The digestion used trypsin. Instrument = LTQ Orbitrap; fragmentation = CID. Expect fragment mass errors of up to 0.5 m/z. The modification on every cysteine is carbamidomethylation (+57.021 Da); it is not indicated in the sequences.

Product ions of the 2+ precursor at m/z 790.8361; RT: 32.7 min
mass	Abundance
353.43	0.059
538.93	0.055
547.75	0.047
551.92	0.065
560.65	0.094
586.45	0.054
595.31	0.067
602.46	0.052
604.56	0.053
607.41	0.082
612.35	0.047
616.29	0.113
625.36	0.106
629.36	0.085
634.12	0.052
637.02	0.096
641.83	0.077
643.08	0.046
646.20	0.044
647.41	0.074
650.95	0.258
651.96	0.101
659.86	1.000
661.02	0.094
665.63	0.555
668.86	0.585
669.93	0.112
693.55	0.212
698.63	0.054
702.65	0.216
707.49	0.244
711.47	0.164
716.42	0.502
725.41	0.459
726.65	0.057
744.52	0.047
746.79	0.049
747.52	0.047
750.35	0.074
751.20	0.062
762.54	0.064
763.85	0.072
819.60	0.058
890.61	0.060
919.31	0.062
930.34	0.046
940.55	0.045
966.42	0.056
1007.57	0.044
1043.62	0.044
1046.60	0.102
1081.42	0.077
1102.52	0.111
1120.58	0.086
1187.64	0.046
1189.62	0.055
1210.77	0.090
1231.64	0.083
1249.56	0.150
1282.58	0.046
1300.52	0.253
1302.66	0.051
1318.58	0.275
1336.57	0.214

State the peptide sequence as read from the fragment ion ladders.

The 2+ precursor at m/z 790.8361 corresponds to a neutral mass of 1579.658 Da.

y series, read from the C-terminus, starting from water plus a proton (19.018):
y? 819.60: +800.58 = a gap (residues unknown)
y? 1081.42: +261.82 = a gap that fits D + F, or D + M(+15.99), or M + M, or V + Y (order open)
y? 1210.77: +129.35 = E
Delta (MH+ - last y): 369.89 = a gap (residues unknown)

The b series goes from the N-terminus, and its starting value is a proton (1.007):
b? 647.41: +646.40 = a gap (residues unknown)
b? 762.54: +115.13 = D
b? 890.61: +128.07 = K/Q
b? 1120.58: +229.97 = a gap that fits D + D, or E + T, or M + V (order open)
b? 1249.56: +128.98 = E
b? 1336.57: +87.01 = S
Difference between MH+ less water and the last b ion: 226.08 = a gap that fits E + P, or L/I + L/I (order open)

From b 647.41, y 1081.42 and the neutral mass: 147.16 = a mass that would fit F, or M(+15.99)

From these steps alone: [gap 369.89]E[gap 147.16]D(K/Q)[gap 229.97]ES[gap 226.08].

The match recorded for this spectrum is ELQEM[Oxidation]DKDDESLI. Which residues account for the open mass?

- ELQ: calculated 370.185, observed 369.89
- M[Oxidation]: calculated 147.035, observed 147.16
- DD: calculated 230.054, observed 229.97
- LI: calculated 226.168, observed 226.08
Calculated mass 1579.692 Da; observed 1579.658 Da.

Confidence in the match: very strong, 99%
Explained peaks:
819.60,y7
1081.42,y9
1210.77,y10
647.41,b5
762.54,b6
890.61,b7
1120.58,b9
1249.56,b10
625.36,b10^2
1336.57,b11
668.86,b11^2
725.41,b12^2
353.43,b3-H2O
629.36,b5-H2O
1102.52,b9-H2O
1231.64,b10-H2O
1318.58,b11-H2O
659.86,b11-H2O^2
716.42,b12-H2O^2